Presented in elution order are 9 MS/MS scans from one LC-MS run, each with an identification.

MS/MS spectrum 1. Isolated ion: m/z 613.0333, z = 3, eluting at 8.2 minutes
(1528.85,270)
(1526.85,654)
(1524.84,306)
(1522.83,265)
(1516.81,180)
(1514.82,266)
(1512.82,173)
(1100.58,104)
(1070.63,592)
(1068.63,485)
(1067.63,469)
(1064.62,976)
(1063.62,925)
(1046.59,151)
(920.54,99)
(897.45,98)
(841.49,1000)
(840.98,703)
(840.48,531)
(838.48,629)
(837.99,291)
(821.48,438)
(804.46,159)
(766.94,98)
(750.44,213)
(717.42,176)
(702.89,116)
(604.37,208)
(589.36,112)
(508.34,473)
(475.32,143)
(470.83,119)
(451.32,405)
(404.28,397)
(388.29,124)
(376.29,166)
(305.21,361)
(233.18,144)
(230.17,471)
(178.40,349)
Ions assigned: y1 451.32, y2 508.34, y8 1100.58, intact tag 305.21
Putative peptide: (+304.21)-K(+304.21)TSTSTDGK(+304.21) 0.90
Calculated monoisotopic mass: 1836.0774 Da
Share of listed intensity explained: 10%
Bonds covered: 3 of 8
Organism: Saccharomyces cerevisiae

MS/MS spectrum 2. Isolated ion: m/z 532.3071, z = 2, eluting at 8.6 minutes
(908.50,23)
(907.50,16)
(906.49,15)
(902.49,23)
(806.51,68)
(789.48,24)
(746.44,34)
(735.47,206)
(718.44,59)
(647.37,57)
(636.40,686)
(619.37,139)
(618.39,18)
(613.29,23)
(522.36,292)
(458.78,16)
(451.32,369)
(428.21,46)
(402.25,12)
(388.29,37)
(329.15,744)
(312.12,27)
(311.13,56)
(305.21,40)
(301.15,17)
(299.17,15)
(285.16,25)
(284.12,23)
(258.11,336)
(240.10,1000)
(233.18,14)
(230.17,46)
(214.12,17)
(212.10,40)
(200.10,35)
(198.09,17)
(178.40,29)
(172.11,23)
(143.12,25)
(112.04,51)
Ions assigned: y1 451.32, y2 522.36, y3 636.40, y4 735.47, y5 806.51, b2 258.11, b3 329.15, b4 428.21, b6 613.29, y3-H2O 618.39, y3-NH3 619.37, y4-NH3 718.44, y5-NH3 789.48, b2-H2O 240.10, b3-H2O 311.13, b3-NH3 312.12, a3 301.15, int QA-CO 172.11, int QA 200.10, int VN 214.12, int AVN 285.16, int QAV 299.17, intact tag 305.21
Putative peptide: (+42.01)-SQAVNAK(+304.21) 0.99
Calculated monoisotopic mass: 1062.5994 Da
Share of listed intensity explained: 90%
Bonds covered: 5 of 6
Organism: Saccharomyces cerevisiae

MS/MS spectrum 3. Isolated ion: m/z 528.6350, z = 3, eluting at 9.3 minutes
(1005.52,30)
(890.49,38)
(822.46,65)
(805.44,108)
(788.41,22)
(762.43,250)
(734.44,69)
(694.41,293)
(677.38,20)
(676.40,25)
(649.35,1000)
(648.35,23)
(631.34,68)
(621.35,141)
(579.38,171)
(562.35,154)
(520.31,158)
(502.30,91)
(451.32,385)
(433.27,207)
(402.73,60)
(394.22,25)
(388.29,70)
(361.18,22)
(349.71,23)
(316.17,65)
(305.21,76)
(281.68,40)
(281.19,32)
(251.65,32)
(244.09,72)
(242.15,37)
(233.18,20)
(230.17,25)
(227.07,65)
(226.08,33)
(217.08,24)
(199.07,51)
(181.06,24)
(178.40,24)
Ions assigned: y1 451.32, y2 579.38, y3 694.41, y4 822.46, b1 433.27, b2 520.31, b3 649.35, b4 762.43, b5 890.49, b6 1005.52, y2-NH3 562.35, y2-NH3²⁺ 281.68, y3-H2O 676.40, y3-NH3 677.38, y4-NH3 805.44, y4-H2O²⁺ 402.73, b2-H2O 502.30, b3-H2O 631.34, a3 621.35, a4 734.44, int SE-H2O 199.07, int SE 217.08, int IQ 242.15, int QD 244.09, intact tag 305.21
Putative peptide: (+304.21)-QSEIQDQK(+304.21) 0.99
Calculated monoisotopic mass: 1582.8812 Da
Share of listed intensity explained: 88%
Bonds covered: 7 of 7
Organism: Saccharomyces cerevisiae

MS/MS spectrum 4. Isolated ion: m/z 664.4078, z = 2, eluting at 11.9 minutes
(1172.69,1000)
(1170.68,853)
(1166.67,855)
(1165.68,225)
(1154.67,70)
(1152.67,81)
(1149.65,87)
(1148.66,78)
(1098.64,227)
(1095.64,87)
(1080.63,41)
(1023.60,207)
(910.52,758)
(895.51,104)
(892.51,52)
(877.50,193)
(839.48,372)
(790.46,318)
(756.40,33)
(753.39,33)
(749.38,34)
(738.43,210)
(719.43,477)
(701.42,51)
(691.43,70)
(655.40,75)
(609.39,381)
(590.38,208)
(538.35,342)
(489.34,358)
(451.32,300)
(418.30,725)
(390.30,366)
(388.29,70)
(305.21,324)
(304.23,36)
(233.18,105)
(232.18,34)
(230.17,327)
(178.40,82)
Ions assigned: y1 451.32, y2 538.35, y3 609.39, y4 738.43, y5 839.48, y6 910.52, b1 418.30, b2 489.34, b3 590.38, b4 719.43, b5 790.46, b6 877.50, y6-H2O 892.51, b4-H2O 701.42, a1 390.30, a4 691.43, precursor-H2O²⁺ 655.40, intact tag 305.21
Putative peptide: (+304.21)-IATEASK(+304.21) 0.99
Calculated monoisotopic mass: 1326.8004 Da
Share of listed intensity explained: 54%
Bonds covered: 6 of 6

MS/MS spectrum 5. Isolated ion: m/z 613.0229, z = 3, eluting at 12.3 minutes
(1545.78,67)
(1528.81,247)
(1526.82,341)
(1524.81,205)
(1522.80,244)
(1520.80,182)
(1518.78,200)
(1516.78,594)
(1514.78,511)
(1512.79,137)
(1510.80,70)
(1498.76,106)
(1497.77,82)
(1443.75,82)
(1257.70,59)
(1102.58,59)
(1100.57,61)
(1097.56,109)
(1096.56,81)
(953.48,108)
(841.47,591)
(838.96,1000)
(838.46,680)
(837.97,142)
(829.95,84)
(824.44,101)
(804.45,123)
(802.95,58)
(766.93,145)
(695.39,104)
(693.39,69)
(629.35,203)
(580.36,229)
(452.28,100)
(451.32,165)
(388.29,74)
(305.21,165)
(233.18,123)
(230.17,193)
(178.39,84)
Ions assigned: y1 451.32, y2 580.36, y3 695.39, y4 824.44, y5 953.48, y6²⁺ 693.39, b1 452.28, b5 1257.70, b5²⁺ 629.35, intact tag 305.21
Putative peptide: (+304.21)-FK(+304.21)EEDEK(+304.21) 0.90
Calculated monoisotopic mass: 1836.0451 Da
Share of listed intensity explained: 16%
Bonds covered: 6 of 6

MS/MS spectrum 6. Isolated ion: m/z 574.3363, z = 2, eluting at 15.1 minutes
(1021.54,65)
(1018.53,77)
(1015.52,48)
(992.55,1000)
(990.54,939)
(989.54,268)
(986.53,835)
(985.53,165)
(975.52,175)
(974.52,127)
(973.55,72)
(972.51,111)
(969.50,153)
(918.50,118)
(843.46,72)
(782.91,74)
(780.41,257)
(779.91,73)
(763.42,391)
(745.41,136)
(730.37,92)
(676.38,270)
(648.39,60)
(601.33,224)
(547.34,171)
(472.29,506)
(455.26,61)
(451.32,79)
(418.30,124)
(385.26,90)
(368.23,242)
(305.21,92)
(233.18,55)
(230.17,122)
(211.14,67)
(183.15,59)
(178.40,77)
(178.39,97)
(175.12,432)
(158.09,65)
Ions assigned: y1 175.12, y3 385.26, y4 472.29, y5 601.33, y6 730.37, b1 418.30, b2 547.34, b3 676.38, b4 763.42, b6 973.55, y1-NH3 158.09, y3-NH3 368.23, y4-NH3 455.26, b4-H2O 745.41, a3 648.39, intact tag 305.21
Putative peptide: (+304.21)-LEESPLR 0.99
Calculated monoisotopic mass: 1146.6569 Da
Share of listed intensity explained: 37%
Bonds covered: 5 of 6
Organism: Saccharomyces cerevisiae

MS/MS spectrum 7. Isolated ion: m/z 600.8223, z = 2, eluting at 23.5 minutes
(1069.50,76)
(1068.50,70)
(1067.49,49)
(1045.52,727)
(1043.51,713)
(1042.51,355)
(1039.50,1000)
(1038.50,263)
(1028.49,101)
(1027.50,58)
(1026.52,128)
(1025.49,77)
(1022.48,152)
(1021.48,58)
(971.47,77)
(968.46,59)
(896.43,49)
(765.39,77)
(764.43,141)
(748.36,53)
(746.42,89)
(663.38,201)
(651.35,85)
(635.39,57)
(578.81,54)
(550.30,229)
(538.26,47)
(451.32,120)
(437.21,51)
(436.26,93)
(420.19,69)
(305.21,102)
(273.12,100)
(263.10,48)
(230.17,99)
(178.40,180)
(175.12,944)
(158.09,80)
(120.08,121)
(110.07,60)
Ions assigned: y1 175.12, y3 437.21, y4 538.26, y5 651.35, y6 765.39, b1 436.26, b2 550.30, b3 663.38, b4 764.43, b6 1026.52, y1-NH3 158.09, y2-NH3 273.12, y3-NH3 420.19, y6-NH3 748.36, b4-H2O 746.42, a3 635.39, imm(F) 120.08, intact tag 305.21
Putative peptide: (+304.21)-MNLTFDR 0.99
Calculated monoisotopic mass: 1199.6293 Da
Share of listed intensity explained: 37%
Bonds covered: 5 of 6
Organism: Saccharomyces cerevisiae

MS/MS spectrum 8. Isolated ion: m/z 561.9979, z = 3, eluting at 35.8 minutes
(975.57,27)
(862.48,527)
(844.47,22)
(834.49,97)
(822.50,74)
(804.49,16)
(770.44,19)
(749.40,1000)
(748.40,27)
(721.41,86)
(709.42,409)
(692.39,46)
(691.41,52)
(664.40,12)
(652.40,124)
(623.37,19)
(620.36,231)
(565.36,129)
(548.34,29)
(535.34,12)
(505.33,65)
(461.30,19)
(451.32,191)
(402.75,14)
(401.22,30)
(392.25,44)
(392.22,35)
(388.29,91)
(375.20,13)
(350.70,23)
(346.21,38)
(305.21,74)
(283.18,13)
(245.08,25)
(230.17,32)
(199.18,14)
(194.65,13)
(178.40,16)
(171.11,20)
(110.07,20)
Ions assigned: y1 451.32, y2 565.36, y2²⁺ 283.18, y3 652.40, y4 709.42, y5 822.50, b1 392.25, b2 505.33, b3 620.36, b4 749.40, b5 862.48, b6 975.57, y2-NH3 548.34, y4-H2O 691.41, y4-NH3 692.39, y4-H2O²⁺ 346.21, y5-H2O 804.49, y5-H2O²⁺ 402.75, b5-H2O 844.47, a4 721.41, a5 834.49, int IG 171.11, int DE 245.08, intact tag 305.21
Putative peptide: (+304.21)-SLDEIIGSNK(+304.21) 0.99
Calculated monoisotopic mass: 1682.9700 Da
Share of listed intensity explained: 89%
Bonds covered: 9 of 9
Organism: Saccharomyces cerevisiae

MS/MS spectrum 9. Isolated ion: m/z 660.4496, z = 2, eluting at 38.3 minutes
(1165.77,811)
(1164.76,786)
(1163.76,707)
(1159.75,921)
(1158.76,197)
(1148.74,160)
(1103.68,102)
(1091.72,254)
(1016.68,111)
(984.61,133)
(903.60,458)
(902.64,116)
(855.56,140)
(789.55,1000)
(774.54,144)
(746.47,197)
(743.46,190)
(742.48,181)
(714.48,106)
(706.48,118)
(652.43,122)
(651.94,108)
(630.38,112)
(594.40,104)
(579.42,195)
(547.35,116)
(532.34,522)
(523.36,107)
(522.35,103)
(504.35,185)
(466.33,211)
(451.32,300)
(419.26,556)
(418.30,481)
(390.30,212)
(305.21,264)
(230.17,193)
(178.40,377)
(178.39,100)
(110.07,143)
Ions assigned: y1 451.32, y2 522.35, y4 706.48, b1 418.30, y2-H2O 504.35, a1 390.30, precursor-NH3²⁺ 651.94, intact tag 305.21, precursor-NH3²⁺ isotope 652.43
Putative peptide: (+304.21)-LPVIAAK(+304.21) 0.90
Calculated monoisotopic mass: 1318.8834 Da
Share of listed intensity explained: 17%
Bonds covered: 4 of 6
Organism: Saccharomyces cerevisiae

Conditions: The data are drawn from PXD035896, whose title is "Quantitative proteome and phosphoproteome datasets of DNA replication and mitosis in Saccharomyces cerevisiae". Species sampled: Saccharomyces cerevisiae. Cells harvested by centrifugation, rinsed with 20% TCA, digested, TMT-labelled and multiplexed; proteome and phosphopeptide-enriched fractions analysed on Orbitrap Fusion Lumos and Orbitrap Eclipse. Sample details: strain: W303; material: cells; genotype: wild type; medium: YEPD (yeast extract, peptone, glucose); method: TMT isobaric labelling. Digestion was done with trypsin. The technique used to fragment the peptides was HCD.